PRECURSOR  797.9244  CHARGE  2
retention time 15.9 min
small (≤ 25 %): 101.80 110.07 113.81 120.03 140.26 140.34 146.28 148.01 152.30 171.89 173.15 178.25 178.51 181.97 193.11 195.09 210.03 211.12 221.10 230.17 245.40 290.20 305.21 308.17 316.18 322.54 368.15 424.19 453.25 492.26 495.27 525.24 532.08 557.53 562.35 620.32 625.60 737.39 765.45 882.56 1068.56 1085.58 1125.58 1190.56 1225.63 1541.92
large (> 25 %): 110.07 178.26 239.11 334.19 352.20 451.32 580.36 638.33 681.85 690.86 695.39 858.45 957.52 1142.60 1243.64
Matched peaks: 451.32 = y1, 580.36 = y2, 695.39 = y3, 858.45 = y4, 957.52 = y5, 1085.58 = y6, 1142.60 = y7, 1243.64 = y8, 690.86 = y9++, 352.20 = b3, 453.25 = b4, 638.33 = b6, 737.39 = b7, 562.35 = y2-H2O, 1068.56 = y6-NH3, 1125.58 = y7-NH3, 1225.63 = y8-H2O, 681.85 = y9-H2O++, 334.19 = b3-H2O, 492.26 = b5-H2O, 620.32 = b6-H2O, 211.12 = int. TH-CO, 221.10 = int. TH-H2O, 239.11 = int. TH, 424.19 = int. HTGQ, 110.07 = Imm-H, 305.21 = intact tag
First choice: ITHTGQVYDEK(+304.21) [almost certain]
Mods: a TMTpro tag on K11
Molecular formula: C64[13C]7H112N16[15N]2O23
Mass error: +1.2 ppm
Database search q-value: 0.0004
Taxon: Mus musculus
Precursor neutral mass: 1593.834 Da

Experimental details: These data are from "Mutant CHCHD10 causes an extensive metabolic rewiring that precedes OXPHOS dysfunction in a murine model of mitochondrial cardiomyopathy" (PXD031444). This one is from Mus musculus. Experimental condition: material: heart. Protein cleavage by trypsin. Fragment spectra were generated by HCD and measured on Orbitrap Fusion Lumos.